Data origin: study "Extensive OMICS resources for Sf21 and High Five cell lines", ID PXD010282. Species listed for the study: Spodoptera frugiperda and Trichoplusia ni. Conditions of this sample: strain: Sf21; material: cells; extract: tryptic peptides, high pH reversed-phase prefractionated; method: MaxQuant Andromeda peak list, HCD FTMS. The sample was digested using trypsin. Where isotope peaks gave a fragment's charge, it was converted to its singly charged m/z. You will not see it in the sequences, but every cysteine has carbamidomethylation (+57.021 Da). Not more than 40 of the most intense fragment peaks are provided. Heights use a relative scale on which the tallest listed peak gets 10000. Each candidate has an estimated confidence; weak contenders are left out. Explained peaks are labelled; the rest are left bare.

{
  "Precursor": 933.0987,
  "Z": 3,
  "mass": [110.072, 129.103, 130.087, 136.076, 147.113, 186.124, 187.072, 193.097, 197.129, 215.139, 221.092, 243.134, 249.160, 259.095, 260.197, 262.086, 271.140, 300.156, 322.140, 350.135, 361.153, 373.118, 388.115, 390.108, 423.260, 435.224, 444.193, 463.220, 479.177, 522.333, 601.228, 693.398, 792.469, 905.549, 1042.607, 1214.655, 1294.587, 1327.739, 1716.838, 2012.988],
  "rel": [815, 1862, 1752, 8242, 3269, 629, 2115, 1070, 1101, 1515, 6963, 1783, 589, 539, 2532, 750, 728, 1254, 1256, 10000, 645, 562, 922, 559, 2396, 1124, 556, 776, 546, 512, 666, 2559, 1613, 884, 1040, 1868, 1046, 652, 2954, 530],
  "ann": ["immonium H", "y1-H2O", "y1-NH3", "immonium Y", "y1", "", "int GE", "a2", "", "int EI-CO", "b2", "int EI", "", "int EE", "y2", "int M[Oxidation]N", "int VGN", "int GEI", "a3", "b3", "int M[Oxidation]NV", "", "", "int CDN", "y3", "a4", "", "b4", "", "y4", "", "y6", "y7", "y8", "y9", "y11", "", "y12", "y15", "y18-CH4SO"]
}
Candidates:
1. YGEIEEM[Oxidation]NVCDNLGDHLVGNVYIK	0.99
Molecular formula: C120H185N31O42S2
Monoisotopic mass: 2796.2735 Da
Share of listed intensity explained: 91%
Measured neutral mass: 2796.274 Da